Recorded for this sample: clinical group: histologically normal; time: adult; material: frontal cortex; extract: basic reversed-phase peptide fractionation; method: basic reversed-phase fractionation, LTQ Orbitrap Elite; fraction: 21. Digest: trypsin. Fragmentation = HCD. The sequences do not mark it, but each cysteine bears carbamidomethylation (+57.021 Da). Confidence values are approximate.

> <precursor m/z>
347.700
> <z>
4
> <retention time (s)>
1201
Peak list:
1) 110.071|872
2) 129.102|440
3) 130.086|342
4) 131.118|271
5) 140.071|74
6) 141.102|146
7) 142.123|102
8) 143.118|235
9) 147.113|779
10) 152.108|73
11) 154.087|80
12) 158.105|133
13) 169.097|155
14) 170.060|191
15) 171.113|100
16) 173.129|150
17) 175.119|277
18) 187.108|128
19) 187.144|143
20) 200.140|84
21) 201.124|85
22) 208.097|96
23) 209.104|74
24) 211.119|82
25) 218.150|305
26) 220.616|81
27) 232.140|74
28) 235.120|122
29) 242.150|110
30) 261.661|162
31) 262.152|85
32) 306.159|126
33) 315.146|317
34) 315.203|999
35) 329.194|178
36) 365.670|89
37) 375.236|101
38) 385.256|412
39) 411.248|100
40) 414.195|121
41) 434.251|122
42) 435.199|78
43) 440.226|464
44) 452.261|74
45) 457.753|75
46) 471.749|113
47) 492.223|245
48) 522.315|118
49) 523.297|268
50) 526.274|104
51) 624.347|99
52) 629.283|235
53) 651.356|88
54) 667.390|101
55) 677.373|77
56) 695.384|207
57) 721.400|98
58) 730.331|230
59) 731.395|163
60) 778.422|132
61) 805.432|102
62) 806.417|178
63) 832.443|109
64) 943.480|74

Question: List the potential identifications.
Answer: LQTARPPTAHPAK - 0.99

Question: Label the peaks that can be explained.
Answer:
* 315.20 = y3
* 110.07 = immonium H
* 147.11 = y1
* 129.10 = y1-H2O
* 130.09 = y1-NH3
* 218.15 = y2
* 523.30 = y5
* 329.19 = internal-TAR
* 158.11 = y3++
* 306.16 = internal-AHP
* 434.25 = y4-H2O
* 242.15 = b2
* 667.39 = b6
* 624.35 = y6
* 721.40 = y7
* 262.15 = y5++
* 201.12 = y2-NH3
* 200.14 = y2-H2O
* 452.26 = y4

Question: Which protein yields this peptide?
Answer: Vexin (VXN, Q8TAG6), residues 76 to 88.

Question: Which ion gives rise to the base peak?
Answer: m/z 315.203 represents y3, namely the last 3 residues (PAK), charge 1+.

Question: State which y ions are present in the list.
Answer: y1, y2, y3, y4, y5, y6 and y7.

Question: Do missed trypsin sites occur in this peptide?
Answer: No missed cleavages.